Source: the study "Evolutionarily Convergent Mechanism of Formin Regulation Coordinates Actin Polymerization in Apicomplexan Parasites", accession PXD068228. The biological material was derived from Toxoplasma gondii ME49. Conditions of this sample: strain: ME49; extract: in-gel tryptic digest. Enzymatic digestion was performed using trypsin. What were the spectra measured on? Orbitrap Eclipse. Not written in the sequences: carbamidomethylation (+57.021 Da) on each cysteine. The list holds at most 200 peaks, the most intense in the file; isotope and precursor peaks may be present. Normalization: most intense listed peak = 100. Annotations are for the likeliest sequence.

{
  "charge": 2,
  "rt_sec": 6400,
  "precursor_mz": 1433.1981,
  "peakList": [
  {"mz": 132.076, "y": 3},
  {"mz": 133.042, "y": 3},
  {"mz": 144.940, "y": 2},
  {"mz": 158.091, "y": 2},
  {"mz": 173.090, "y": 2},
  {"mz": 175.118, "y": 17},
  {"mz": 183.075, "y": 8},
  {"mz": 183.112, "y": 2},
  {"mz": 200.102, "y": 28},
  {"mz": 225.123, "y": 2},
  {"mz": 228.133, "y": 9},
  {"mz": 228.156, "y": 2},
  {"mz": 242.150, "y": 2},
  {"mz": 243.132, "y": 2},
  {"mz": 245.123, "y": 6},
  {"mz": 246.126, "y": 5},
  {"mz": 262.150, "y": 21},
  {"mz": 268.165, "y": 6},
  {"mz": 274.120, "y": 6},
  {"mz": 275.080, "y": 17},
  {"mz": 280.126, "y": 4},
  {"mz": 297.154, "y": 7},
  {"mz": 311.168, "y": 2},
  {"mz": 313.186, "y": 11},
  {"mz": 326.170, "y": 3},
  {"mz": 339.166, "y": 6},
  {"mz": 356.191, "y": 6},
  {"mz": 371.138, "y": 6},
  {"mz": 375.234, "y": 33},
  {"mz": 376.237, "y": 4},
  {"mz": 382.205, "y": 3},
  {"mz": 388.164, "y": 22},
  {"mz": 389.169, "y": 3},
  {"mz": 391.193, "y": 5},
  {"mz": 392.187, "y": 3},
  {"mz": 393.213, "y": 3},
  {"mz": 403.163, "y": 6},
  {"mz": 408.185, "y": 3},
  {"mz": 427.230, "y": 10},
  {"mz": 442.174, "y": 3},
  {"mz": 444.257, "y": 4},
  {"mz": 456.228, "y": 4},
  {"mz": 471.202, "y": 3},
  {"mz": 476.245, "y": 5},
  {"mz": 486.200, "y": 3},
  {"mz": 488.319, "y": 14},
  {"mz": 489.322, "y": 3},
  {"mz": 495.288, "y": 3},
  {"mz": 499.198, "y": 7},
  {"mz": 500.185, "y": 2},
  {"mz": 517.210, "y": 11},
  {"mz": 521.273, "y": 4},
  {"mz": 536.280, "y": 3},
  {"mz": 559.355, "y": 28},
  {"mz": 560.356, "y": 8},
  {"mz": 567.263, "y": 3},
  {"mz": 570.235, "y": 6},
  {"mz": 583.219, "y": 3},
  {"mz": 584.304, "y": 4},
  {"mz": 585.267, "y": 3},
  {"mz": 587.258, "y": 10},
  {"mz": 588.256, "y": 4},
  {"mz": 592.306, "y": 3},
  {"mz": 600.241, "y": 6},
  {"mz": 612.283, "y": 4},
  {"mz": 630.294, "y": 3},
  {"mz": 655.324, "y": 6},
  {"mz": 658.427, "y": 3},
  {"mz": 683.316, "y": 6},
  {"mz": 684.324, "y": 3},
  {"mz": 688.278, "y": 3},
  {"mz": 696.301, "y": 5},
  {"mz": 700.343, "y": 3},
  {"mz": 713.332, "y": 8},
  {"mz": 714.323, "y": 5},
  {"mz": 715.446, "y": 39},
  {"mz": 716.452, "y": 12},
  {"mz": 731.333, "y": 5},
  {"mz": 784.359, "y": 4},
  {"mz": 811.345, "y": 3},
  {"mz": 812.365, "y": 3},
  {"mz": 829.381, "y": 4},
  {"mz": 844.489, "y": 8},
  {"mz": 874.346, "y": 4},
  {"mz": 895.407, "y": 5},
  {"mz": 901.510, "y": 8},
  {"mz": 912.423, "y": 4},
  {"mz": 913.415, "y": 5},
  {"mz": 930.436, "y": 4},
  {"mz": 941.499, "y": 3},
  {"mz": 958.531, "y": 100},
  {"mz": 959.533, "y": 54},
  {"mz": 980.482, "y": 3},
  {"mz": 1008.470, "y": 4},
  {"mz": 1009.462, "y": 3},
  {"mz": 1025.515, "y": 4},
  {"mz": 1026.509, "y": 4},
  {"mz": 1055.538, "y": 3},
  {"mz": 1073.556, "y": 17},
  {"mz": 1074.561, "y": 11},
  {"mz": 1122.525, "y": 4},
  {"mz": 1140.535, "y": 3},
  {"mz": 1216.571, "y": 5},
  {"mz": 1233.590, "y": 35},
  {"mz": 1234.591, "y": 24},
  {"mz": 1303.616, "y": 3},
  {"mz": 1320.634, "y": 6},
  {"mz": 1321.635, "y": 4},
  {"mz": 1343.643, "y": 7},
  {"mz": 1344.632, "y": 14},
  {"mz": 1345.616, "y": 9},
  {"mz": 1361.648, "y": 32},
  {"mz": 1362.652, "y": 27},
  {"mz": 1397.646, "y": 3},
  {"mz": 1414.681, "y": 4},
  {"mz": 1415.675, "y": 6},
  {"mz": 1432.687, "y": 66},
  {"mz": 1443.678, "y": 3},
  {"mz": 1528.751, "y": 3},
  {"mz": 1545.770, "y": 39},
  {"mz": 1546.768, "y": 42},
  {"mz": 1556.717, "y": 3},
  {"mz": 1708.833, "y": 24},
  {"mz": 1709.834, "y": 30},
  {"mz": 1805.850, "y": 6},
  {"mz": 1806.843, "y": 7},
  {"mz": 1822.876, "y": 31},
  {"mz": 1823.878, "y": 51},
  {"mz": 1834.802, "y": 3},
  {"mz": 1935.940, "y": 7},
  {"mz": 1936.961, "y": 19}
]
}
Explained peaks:
| m/z | ion |
|---|---|
| 958.53 | y10 |
| 959.53 | y10 13C |
| 1823.88 | y17 13C |
| 1546.77 | y15 13C |
| 715.45 | y7 |
| 1545.77 | y15 |
| 1233.59 | y12 |
| 375.23 | y3 |
| 1361.65 | y13 |
| 1822.88 | y17 |
| 1709.83 | y16 13C |
| 559.36 | y5 |
| 200.10 | b2 |
| 1362.65 | y13 13C |
| 1234.59 | y12 13C |
| 1708.83 | y16 |
| 388.16 | internal-LNC |
| 262.15 | y2 |
| 175.12 | y1 |
| 1073.56 | y11 |
| 275.08 | internal-NC |
| 488.32 | y4 |
| 1344.63 | y13-NH3 |
| 716.45 | y7 13C |
| 313.19 | b3 |
| 517.21 | internal-NCLE |
| 1074.56 | y11 13C |
| 427.23 | b4 |
| 587.26 | b5 |
| 228.13 | internal-LN |
| 183.08 | b2-NH3 |
| 560.36 | y5 13C |
| 844.49 | y8 |
| 901.51 | y9 |
| 1806.84 | y17-NH3 13C |
| 1343.64 | y13-H2O |
| 403.16 | internal-CLE |
| 1415.68 | y14-H2O 13C |
| 683.32 | b6-NH3 |
| 1320.63 | b11 |
| 356.19 | internal-QLN |
| 274.12 | internal-CL |
| 570.24 | b5-NH3 |
| 1805.85 | y17-NH3 |
| 245.12 | y2-NH3 |
| 246.13 | internal-CL-CO |
| 1216.57 | y12-NH3 |
| 913.42 | b8-NH3 |
| 912.42 | b8-H2O |
| 829.38 | b7 |
| 588.26 | b5 13C |
| 376.24 | y3 13C |
| 1321.64 | b11 13C |
| 1414.68 | y14-H2O |
| 1025.52 | b9-H2O |
| 930.44 | b8 |
| 700.34 | b6 |
| 1140.54 | b10-NH3 |
| 812.37 | b7-NH3 |
| 1528.75 | y15-NH3 |
| 941.50 | y10-NH3 |
| 389.17 | internal-LNC 13C |
| 658.43 | y6 |
| 684.32 | b6-NH3 13C |
| 489.32 | y4 13C |
| 1055.54 | y11-H2O |
| 133.04 | immonium C(cam) |
| 243.13 | internal-LE |
| 242.15 | internal-QL |
| 225.12 | internal-LE-H2O |
| 158.09 | y1-NH3 |
Proposed peptide: AQLNCLETLNYLAQCDGGEGVAILSR (prob. 99%)
Chemical formula: C120H197N35O42S2; Precursor mass error: +0.7 ppm; Bonds covered: 23 of 25; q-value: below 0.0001; From protein: Anonymous antigen-1, putative (TGME49_312630, S8ERI9); Position in protein: 727-752; Organism: Toxoplasma gondii; Order taken from the database: A1-Q2, L12-A13